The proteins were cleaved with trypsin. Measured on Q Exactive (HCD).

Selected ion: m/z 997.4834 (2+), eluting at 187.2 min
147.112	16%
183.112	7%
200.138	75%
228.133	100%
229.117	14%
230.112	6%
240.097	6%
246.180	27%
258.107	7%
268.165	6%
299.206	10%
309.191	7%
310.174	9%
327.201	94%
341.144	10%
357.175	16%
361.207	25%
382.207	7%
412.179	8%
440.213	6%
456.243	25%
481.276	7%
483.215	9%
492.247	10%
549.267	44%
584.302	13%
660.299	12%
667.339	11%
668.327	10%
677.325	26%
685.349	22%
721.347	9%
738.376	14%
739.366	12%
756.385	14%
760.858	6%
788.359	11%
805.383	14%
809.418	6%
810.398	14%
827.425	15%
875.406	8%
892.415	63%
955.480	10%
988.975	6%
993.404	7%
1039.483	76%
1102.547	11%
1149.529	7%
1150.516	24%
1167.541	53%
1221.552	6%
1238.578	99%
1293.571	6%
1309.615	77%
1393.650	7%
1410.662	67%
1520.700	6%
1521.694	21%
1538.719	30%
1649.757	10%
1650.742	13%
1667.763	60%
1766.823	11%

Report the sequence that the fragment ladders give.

The precursor has m/z 997.4834 and charge 2+, which gives a neutral mass of 1992.952 Da.

Beginning at water plus a proton (19.018), read the y ions from the C-terminus:
y1 147.112: +128.094 = K
y2 246.180: +99.068 = V
y3 361.207: +115.027 = D
y4 492.247: +131.040 = M
y5 549.267: +57.020 = G
y6 677.325: +128.058 = Q
y7 805.383: +128.058 = Q
y8 892.415: +87.032 = S
y9 1039.483: +147.068 = F
y10 1167.541: +128.058 = Q
y11 1238.578: +71.037 = A
y12 1309.615: +71.037 = A
y13 1410.662: +101.047 = T
y14 1538.719: +128.057 = Q
y15 1667.763: +129.044 = E
y16 1766.823: +99.060 = V
Last y ion to MH+: 227.14 = a gap that could be A + R, or L/I + N, or Q + V

b series from the N-terminal end, starting value H+ (1.007):
b2 228.133: +227.126 = a gap that could be A + R, or L/I + N, or Q + V
b3 327.201: +99.068 = V
b4 456.243: +129.042 = E
b5 584.302: +128.059 = Q
b6 685.349: +101.047 = T
b7 756.385: +71.036 = A
b8 827.425: +71.040 = A
b9 955.480: +128.055 = Q
b10 1102.547: +147.067 = F

These singly charged ions give only part of the sequence: [227.126]VEQTAAQFSQQGMDVK.

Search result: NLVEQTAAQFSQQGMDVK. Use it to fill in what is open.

Gap 227.126 -> NL (227.127)
Its calculated mass is 1992.957 Da, and the precursor gives 1992.952.

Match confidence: secure
Explained peaks: 228.133 is b2; 1238.578 is y11; 327.201 is b3; 1309.615 is y12; 1039.483 is y9; 200.138 is a2; 1410.662 is y13; 892.415 is y8; 1667.763 is y15; 1167.541 is y10; 549.267 is y5; 1538.719 is y14; 246.180 is y2; 677.325 is y6; 456.243 is b4; 361.207 is y3; 1150.516 is y10-NH3; 685.349 is b6; 1521.694 is y14-NH3; 357.175 is internal VEQ; 147.112 is y1; 827.425 is b8; 805.383 is y7; 738.376 is b7-H2O; 810.398 is b8-NH3; 229.117 is internal VE; 756.385 is b7; 1650.742 is y15-NH3; 584.302 is b5; 660.299 is y6-NH3; 1766.823 is y16; 1102.547 is b10; 667.339 is b6-H2O; 788.359 is y7-NH3; 299.206 is a3; 955.480 is b9; 1649.757 is y15-H2O; 668.327 is b6-NH3; 492.247 is y4; 310.174 is b3-NH3; 309.191 is b3-H2O; 1149.529 is y10-H2O; 258.107 is internal EQ; 988.975 is p-NH3^2; 230.112 is internal QT; 1221.552 is y11-NH3; 760.858 is y14-H2O^2; 809.418 is b8-H2O; 1520.700 is y14-H2O; 240.097 is internal EQ-H2O